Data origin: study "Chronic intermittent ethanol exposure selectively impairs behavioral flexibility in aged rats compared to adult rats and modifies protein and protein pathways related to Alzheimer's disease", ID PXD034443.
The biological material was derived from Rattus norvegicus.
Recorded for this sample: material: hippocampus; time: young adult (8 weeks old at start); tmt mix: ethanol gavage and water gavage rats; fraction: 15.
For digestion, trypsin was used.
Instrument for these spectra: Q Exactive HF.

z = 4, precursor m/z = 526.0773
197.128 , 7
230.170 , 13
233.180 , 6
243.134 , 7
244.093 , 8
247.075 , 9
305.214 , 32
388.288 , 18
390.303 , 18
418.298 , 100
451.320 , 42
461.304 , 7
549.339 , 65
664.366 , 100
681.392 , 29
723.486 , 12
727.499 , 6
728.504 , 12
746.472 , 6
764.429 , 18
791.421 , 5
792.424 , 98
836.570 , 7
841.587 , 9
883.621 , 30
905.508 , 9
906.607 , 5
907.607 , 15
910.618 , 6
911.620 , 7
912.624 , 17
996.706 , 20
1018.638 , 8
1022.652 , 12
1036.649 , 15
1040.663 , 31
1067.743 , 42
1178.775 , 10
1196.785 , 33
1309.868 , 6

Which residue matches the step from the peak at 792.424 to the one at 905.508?
The gap equals 113.084 and corresponds to leucine or isoleucine (L/I), which has a residue mass of 113.084.

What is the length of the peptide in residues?
The peptide has 10 residues.

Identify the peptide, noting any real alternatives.
[+304.2071]-LMDQLEALK[+304.2071]K[+304.2071] (0.99)

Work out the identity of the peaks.
internal-LE: 243.134
internal-DQ: 244.093
internal-MD: 247.075
whole tag: 305.214
a1: 390.303
b1: 418.298
y1: 451.320
b2: 549.339
b3: 664.366
internal-EALK[+304.2071]: 746.472
a4: 764.429
b4: 792.424
y2: 883.621
b5: 905.508
y3: 996.706
y4: 1067.743
y5-H2O: 1178.775
y5: 1196.785
y6: 1309.868

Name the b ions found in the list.
b1, b2, b3, b4 and b5.

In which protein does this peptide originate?
Vacuolar protein sorting-associated protein VTA1 homolog (Vta1, A6JP73), residues 63 to 72.

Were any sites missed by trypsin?
The peptide has 1, after K9.

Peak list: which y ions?
y1, y2, y3, y4, y5 and y6.